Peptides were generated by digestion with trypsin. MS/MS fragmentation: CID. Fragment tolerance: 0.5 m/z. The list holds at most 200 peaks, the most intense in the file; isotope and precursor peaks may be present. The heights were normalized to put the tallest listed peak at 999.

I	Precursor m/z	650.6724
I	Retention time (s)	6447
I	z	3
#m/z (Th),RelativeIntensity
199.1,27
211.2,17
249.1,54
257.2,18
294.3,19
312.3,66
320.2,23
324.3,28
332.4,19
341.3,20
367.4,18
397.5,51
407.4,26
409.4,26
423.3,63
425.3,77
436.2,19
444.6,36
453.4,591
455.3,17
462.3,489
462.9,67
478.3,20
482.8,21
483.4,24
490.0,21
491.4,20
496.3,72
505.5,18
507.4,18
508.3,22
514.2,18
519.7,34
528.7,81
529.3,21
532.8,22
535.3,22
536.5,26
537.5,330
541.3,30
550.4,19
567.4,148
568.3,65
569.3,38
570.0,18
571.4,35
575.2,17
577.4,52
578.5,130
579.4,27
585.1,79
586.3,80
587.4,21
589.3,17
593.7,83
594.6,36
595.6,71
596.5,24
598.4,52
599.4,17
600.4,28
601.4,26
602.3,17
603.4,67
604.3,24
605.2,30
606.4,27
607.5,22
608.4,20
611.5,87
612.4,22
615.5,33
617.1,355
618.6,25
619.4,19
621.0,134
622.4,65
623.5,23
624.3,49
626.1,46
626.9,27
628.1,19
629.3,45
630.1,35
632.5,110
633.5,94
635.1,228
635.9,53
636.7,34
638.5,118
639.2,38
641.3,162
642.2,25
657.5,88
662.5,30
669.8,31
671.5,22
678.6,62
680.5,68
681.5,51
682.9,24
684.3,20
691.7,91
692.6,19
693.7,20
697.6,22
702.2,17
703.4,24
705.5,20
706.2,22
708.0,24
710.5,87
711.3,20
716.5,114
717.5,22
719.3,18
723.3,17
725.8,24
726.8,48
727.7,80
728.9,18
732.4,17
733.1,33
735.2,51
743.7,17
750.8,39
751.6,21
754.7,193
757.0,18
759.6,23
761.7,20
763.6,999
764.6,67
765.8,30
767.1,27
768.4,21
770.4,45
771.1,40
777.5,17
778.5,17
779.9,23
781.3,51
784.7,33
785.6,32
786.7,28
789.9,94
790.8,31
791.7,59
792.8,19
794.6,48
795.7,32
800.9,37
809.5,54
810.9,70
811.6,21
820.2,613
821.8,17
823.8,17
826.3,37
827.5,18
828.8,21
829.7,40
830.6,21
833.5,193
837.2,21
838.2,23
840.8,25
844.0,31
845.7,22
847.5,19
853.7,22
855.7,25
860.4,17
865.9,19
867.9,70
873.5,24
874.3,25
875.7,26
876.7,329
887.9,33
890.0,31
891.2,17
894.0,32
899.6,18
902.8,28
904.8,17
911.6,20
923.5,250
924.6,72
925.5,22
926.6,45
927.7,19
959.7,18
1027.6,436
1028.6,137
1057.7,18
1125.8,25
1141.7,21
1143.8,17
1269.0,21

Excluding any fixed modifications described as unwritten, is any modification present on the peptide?
Affirmative: dioxidation on W9.

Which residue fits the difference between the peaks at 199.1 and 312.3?
Gap of 113.2 observed, consistent with residue mass 113.1 for leucine or isoleucine (L/I).

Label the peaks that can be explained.
199.1 (b2), 312.3 (b3), 423.3 (y3), 425.3 (b4), 462.3 (y7²⁺), 567.4 (a6), 617.1 (y15³⁺), 621.0 (y9²⁺), 638.5 (b11-H2O²⁺), 657.5 (y5), 710.5 (b7), 711.3 (b7 isotope), 763.6 (y12²⁺), 809.5 (b8), 820.2 (y13²⁺), 876.7 (y14²⁺), 923.5 (y7), 924.6 (y7 isotope), 1027.6 (b9), 1028.6 (b9 isotope)

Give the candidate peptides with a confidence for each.
#1 TPILGLDVW(diox)EHAYYLK (prob. 90%)

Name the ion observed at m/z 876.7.
m/z 876.7, ion y14²⁺, the last 14 residues (ILGLDVWEHAYYLK), charge 2+.

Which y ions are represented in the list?
y3, y5, y7, y9, y12, y13, y14 and y15.

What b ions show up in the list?
b2, b3, b4, b7, b8 and b9.